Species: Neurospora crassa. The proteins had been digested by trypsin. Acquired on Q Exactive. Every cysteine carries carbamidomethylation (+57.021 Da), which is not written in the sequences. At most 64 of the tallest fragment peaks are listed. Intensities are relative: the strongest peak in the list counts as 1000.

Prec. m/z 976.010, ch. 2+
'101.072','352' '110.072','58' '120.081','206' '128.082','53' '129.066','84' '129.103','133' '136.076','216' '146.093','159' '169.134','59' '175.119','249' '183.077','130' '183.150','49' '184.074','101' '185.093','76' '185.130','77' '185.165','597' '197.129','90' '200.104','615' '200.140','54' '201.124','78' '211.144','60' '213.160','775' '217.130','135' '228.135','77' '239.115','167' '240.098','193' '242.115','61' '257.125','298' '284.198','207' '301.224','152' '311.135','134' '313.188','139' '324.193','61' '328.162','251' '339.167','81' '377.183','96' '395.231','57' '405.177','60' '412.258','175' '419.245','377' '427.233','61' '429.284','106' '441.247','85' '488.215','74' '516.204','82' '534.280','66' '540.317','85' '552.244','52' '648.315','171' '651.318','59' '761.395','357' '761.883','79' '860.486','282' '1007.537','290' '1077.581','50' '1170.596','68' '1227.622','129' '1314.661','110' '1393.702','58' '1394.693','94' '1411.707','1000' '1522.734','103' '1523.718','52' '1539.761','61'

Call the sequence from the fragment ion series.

The neutral mass calculated from the precursor m/z 976.010 and charge 2+ is 1950.005 Da.

y-ion series, C-terminus onward, starting at 19.018 (water plus a proton):
y1 175.119: +156.101 = R
y3 419.245: +244.126 = maybe F + P, or L/I + M; order not shown
y4 534.280: +115.035 = D
y5 648.315: +114.035 = N
y6 761.395: +113.080 = L/I
y8 1007.537: +246.142 = maybe F + V; order not shown
y9 1170.596: +163.059 = Y
y10 1227.622: +57.026 = G
y11 1314.661: +87.039 = S
y12 1411.707: +97.046 = P
y13 1539.761: +128.054 = Q
Last y ion to MH+: 411.25 = a gap, left open

b fragments, read from the N-terminus, starting with one proton (1.007):
b2 213.160: +212.153 = maybe L/I + V; order not shown
b3 284.198: +71.038 = A
b4 412.258: +128.060 = Q
b5 540.317: +128.059 = Q

That gives {212.153}AQQPSGY{246.142}LND{244.126}R; these steps do not settle the rest. L stands for leucine or isoleucine, which have the same mass.

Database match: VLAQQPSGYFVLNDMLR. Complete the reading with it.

212.153: VL, 212.152 by calculation
246.142: FV, 246.137 by calculation
244.126: ML, 244.125 by calculation
Peptide mass: 1950.003 Da (calculated).

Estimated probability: 0.99
Explained peaks: 101.072 = Q immonium; 120.081 = F immonium; 136.076 = Y immonium; 175.119 = y1; 185.093 = internal PS; 185.130 = internal LA; 185.165 = a2; 200.104 = internal AQ; 200.140 = internal LN-CO; 213.160 = b2; 228.135 = internal LN; 242.115 = internal PSG; 257.125 = internal QQ; 284.198 = b3; 313.188 = internal LAQ; 328.162 = internal AQQ; 395.231 = b4-NH3; 405.177 = internal PSGY; 412.258 = b4; 419.245 = y3; 441.247 = internal LAQQ; 534.280 = y4; 540.317 = b5; 552.244 = internal PSGYF; 648.315 = y5; 651.318 = internal PSGYFV; 761.395 = y6; 761.883 = y13-NH3^2; 1007.537 = y8; 1170.596 = y9; 1227.622 = y10; 1314.661 = y11; 1393.702 = y12-H2O; 1394.693 = y12-NH3; 1411.707 = y12; 1522.734 = y13-NH3; 1539.761 = y13